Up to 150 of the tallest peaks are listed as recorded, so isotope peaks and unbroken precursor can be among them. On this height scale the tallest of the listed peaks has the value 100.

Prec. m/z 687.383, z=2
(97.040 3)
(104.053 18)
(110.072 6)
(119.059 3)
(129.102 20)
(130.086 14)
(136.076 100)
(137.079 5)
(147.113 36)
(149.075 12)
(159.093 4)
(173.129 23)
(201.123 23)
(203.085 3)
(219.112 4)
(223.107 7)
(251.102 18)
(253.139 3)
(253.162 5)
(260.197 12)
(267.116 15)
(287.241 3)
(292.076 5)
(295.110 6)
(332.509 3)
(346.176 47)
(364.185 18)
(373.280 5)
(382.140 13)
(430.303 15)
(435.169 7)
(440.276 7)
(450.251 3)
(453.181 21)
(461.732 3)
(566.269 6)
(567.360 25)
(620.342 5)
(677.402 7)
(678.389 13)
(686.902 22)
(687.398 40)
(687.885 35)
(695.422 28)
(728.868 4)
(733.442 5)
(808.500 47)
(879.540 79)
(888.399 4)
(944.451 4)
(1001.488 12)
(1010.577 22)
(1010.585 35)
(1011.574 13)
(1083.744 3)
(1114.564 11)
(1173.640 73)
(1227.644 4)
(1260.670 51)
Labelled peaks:
* 147.11 = y1
* 260.20 = y2
* 373.28 = y3
* 430.30 = y4
* 567.36 = y5
* 695.42 = y6
* 808.50 = y7
* 879.54 = y8
* 440.28 = y8^2+
* 1010.59 = y9
* 1173.64 = y10
* 1260.67 = y11
* 201.12 = b2
* 364.19 = b3
* 566.27 = b5
* 944.45 = b8
* 1001.49 = b9
* 1114.56 = b10
* 1227.64 = b11
* 129.10 = y1-H2O
* 130.09 = y1-NH3
* 346.18 = b3-H2O
* 173.13 = a2
* 678.39 = precursor-H2O^2+
* 203.09 = internal MA
* 223.11 = internal SY-CO
* 251.10 = internal SY
* 267.12 = internal YM-CO
* 295.11 = internal YM
* 382.14 = internal SYM
* 453.18 = internal SYMA
* 104.05 = M immonium
* 110.07 = H immonium
* 136.08 = Y immonium
* 137.08 = Y immonium isotope
Top candidate: ISYMAIQHGLIK (confidence 99%)
PTMs: none; Molecular formula: C63H104N16O16S; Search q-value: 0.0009; From protein: Uncharacterized protein (NEMVEDRAFT_v1g248130, A7SYQ0); Protein positions: 75-86; Taxon: Nematostella vectensis; Measured neutral mass: 1372.751 Da; Order not shown by the fragments: none

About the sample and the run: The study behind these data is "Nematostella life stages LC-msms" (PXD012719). Sample from Nematostella vectensis. Protein cleavage by trypsin. Mass spectrometer used: Q Exactive. These are deconvoluted peaks, so an ion of higher charge, the precursor included, can appear at its 1+ m/z.